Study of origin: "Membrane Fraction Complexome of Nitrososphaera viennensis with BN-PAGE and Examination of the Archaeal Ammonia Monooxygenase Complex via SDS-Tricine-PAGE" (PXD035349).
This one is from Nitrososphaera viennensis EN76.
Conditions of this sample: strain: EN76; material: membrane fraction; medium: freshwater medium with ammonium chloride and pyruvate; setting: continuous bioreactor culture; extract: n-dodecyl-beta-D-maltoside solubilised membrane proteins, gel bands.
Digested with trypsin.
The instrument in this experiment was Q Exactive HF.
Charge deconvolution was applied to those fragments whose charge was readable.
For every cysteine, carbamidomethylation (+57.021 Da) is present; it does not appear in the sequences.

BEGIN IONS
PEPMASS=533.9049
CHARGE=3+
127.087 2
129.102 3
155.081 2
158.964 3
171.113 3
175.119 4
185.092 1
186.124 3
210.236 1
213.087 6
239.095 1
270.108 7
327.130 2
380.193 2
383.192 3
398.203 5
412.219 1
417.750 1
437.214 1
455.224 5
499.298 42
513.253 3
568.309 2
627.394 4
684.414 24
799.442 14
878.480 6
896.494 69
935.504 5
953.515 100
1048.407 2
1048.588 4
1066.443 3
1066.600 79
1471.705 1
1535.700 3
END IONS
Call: HGEM(ox)AVADM(ox)IHNSR
Match probability: 60%
Lower-ranked matches: none
Peaks accounted for: 175.119 y1, 513.253 y4